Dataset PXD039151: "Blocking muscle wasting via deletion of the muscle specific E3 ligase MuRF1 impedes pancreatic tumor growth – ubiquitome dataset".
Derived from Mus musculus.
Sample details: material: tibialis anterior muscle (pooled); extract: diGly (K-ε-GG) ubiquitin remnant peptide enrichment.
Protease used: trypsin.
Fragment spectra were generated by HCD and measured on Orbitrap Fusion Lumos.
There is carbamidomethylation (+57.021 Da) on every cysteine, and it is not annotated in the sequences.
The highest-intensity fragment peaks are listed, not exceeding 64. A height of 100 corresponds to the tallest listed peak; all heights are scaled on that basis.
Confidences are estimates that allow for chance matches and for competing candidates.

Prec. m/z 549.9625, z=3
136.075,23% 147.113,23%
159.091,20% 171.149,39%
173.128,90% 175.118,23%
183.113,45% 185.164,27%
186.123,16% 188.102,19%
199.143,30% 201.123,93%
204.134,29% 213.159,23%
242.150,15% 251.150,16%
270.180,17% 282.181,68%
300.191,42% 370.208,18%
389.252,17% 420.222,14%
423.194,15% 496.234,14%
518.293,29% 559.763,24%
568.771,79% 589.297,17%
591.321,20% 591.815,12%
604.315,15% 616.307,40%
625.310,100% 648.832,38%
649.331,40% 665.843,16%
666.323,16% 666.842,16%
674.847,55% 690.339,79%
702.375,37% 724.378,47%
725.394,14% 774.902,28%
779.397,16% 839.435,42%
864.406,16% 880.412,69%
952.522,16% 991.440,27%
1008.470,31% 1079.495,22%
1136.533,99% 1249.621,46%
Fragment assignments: y1 at 147.113 | y2 at 204.134 | y4 at 389.252 | y5 at 518.293 | y7 at 690.339 | y8 at 880.412 | y9 at 1008.470 | y10 at 1079.495 | y11 at 1136.533 | y11^2 at 568.771 | y12 at 1249.621 | y12^2 at 625.310 | y13^2 at 674.847 | y14^2 at 724.378 | y15^2 at 774.902 | b2 at 201.123 | b3 at 300.191 | y2-18 at 186.123 | y9-17 at 991.440 | y11-18^2 at 559.763 | y12-18^2 at 616.307 | y13-18^2 at 665.843 | y13-17^2 at 666.323 | b2-18 at 183.113 | b3-18 at 282.181 | a2 at 173.128 | internal VV-28 at 171.149 | internal VL-28 at 185.164 | internal VV at 199.143 | internal VL at 213.159 | internal LGA at 242.150 | internal VLG at 270.180 | internal LGAQ at 370.208 | imm(W) at 159.091
Sequence: VTVVLGAQW[Trp->Kynurenin]GDEGKGK
Confidence: 90%
Molecular formula: C72H118N20O24 | Calculated mass: 1646.8628 Da | Share of listed intensity explained: 77% | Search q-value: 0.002 | Order not shown by the fragments: G10-D11, G13-K14